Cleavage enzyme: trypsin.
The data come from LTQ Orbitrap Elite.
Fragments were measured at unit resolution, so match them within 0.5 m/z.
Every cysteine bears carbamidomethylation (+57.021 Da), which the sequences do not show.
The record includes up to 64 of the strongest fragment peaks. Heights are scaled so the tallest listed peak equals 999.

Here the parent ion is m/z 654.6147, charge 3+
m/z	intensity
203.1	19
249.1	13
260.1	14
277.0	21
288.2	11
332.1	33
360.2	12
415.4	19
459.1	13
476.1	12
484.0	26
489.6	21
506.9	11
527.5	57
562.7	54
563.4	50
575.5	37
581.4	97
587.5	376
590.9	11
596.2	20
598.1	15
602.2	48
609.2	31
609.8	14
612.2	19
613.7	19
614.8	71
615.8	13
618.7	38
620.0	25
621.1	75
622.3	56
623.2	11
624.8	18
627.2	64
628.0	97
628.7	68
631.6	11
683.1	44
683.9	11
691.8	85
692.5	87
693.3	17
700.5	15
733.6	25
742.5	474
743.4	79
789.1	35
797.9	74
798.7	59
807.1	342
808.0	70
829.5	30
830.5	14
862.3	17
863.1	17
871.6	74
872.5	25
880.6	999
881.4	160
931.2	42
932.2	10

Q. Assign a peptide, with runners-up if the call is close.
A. TTFETEEASHHEECVR [0.99]

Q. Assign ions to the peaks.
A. [(880.6, "y14++"), (742.5, "y12++"), (587.5, "y14+++"), (807.1, "y13++"), (581.4, "y14-H2O+++"), (691.8, "y11++"), (527.5, "y8++"), (562.7, "y9++"), (931.2, "y15++"), (332.1, "b3-H2O"), (829.5, "y6"), (830.5, "y6 M+1")]

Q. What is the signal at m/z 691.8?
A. It is y11++ at m/z 691.8: the last 11 residues (EEASHHEECVR), charge 2+.

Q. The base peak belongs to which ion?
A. At m/z 880.6: y14++, corresponding to the last 14 residues (FETEEASHHEECVR), charge 2+.